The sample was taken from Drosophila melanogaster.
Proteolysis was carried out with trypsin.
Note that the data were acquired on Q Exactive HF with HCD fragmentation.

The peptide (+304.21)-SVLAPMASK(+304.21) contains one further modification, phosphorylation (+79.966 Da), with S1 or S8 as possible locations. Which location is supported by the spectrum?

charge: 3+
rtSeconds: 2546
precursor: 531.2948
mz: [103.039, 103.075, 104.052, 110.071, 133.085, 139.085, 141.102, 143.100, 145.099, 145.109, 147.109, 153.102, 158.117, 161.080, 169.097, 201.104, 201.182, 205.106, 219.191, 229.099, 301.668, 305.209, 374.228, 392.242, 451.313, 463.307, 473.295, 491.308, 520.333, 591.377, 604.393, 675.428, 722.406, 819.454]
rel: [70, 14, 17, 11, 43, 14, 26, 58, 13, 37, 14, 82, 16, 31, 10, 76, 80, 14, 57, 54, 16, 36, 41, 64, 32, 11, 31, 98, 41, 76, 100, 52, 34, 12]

Compatible with b1 at 392.242, b2 at 491.308 and b3 at 604.393: S8. Not compatible: S1. Answer: S8 ((+304.21)-SVLAPMAS(+79.97)K(+304.21)).

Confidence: secure
Peak annotations: 451.313 (y1 +K(+304.21)), 392.242 (b1 +(+304.21)-S), 491.308 (b2 +V), 604.393 (b3 +L), 675.428 (b4 +A), 520.333 (y2-H3PO4), 591.377 (y3-H3PO4), 722.406 (y4-H3PO4), 819.454 (y5-H3PO4), 473.295 (b2-H2O), 463.307 (a2), 141.102 (int AP-CO), 169.097 (int AP), 201.104 (int PM-CO), 229.099 (int PM), 104.052 (Imm-M), 305.209 (tag ion)